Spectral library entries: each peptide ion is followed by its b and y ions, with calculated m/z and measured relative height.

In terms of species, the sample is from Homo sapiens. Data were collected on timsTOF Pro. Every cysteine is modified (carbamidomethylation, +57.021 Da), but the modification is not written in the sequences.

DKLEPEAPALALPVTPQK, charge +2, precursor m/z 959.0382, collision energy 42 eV
357.213; 54 b3
372.224; 76 y3
473.272; 22 y4
486.256; 100 b4
669.393; 70 y6
712.351; 41 b6
782.477; 42 y7
783.388; 98 b7
853.514; 11 y8
1064.562; 29 b10
1134.688; 10 y11
1135.599; 36 b11
1248.683; 43 b12
1431.821; 30 y14

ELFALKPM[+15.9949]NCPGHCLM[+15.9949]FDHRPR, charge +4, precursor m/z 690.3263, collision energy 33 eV
243.134; 35 b2
272.172; 25 y2
283.169; 100 y4(2+)
390.202; 24 b3
428.273; 27 y3
461.239; 38 b4
530.778; 26 b9(2+)
565.332; 50 y4
574.324; 21 b5
624.292; 33 y9(2+)
680.359; 12 y5
692.822; 29 y10(2+)
721.332; 26 y11(2+)
756.360; 31 b13(2+)
769.859; 29 y12(2+)
827.427; 19 y6
849.874; 24 y13(2+)
980.413; 24 y15(2+)
1028.940; 26 y16(2+)
1149.529; 12 y18(2+)

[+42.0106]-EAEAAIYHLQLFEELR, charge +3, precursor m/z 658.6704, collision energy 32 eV
243.098; 100 b2
288.203; 47 y2
372.140; 26 b3
417.246; 34 y3
443.177; 69 b4
514.214; 37 b5
546.288; 42 y4
584.785; 44 b10(2+)
592.825; 39 y9(2+)
674.356; 40 y10(2+)
693.357; 51 y5
730.898; 63 y11(2+)
766.417; 33 y12(2+)
801.936; 76 y13(2+)
806.441; 15 y6
866.457; 66 y14(2+)
901.975; 47 y15(2+)
934.499; 26 y7
1047.583; 53 y8
1184.642; 44 y9
1281.647; 13 b11
1531.827; 15 y12

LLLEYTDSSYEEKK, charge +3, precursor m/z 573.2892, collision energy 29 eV
227.175; 26 b2
275.208; 44 y2
340.259; 41 b3
404.250; 59 y3
533.293; 88 y4
543.751; 93 y9(2+)
625.283; 67 y10(2+)
689.804; 70 y11(2+)
696.356; 100 y5
733.413; 29 b6
746.346; 55 y12(2+)
783.388; 57 y6
802.888; 40 y13(2+)
870.420; 38 y7
985.447; 91 y8
1086.495; 22 y9
1249.558; 44 y10
1378.601; 40 y11
1571.748; 8 b13

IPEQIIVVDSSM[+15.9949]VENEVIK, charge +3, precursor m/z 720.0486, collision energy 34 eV
211.144; 7 b2
260.197; 33 y2
340.187; 52 b3
359.265; 16 y3
366.200; 5 y6(2+)
468.245; 44 b4
488.308; 27 y4
489.252; 38 y8(2+)
532.768; 52 y9(2+)
576.284; 34 y10(2+)
581.329; 65 b5
602.351; 12 y5
683.332; 19 y12(2+)
694.413; 52 b6
731.393; 61 y6
793.482; 92 b7
830.462; 100 y7
892.550; 14 b8
977.497; 20 y8
1007.577; 45 b9
1064.529; 7 y9
1094.609; 34 b10
1151.561; 11 y10
1266.588; 6 y11
1328.677; 11 b12
1365.657; 22 y12

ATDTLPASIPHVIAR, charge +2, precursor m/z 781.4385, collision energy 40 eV
246.156; 54 y2
389.167; 74 b4
458.309; 39 y4
502.251; 34 b5
692.420; 24 y6
757.373; 29 b8
805.504; 40 y7
870.457; 15 b9
892.536; 23 y8
963.573; 19 y9
1060.626; 100 y10
1173.710; 34 y11
1316.721; 26 b13